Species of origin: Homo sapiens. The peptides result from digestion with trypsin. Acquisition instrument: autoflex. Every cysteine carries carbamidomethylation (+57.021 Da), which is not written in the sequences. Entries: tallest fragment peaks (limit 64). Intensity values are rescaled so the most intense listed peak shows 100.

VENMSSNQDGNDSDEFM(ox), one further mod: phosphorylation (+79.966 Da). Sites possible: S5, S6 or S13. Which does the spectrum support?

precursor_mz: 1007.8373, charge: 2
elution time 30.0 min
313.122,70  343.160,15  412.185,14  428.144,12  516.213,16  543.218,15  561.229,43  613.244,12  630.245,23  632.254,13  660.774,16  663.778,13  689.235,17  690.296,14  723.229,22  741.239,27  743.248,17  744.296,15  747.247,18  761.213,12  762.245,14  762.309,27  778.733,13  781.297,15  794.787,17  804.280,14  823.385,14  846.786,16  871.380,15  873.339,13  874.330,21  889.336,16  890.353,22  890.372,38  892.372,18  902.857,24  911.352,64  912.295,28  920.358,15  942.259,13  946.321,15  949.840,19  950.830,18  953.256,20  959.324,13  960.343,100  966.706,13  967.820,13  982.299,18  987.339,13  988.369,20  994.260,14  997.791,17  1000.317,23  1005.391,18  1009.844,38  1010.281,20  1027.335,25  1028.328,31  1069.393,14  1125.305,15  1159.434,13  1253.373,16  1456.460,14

The modified residue is S13: VENMSSNQDGNDS(ph)DEFM(ox). The signal assigned to b7 at 762.309, b8 at 890.372 and y7 at 953.256 is compatible with S13 and not with S6. When tested against b5 at 561.229, b7 at 762.309 and b8 at 890.372, the placement at S13 holds and the placement at S5 does not.

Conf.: secure
Peak identities:
y2	313.12
y7	953.26
y8	1010.28
y9	1125.31
y10	1253.37
b3	343.16
b5	561.23
b7	762.31
b8	890.37
b9	1005.39
y6-H3PO4	741.24
y8-H3PO4	912.30
y9-H3PO4	1027.34
b5-H2O	543.22
b6-H2O	630.25
b7-H2O	744.30
b8-NH3	873.34
b9-NH3	988.37
b11-NH3	1159.43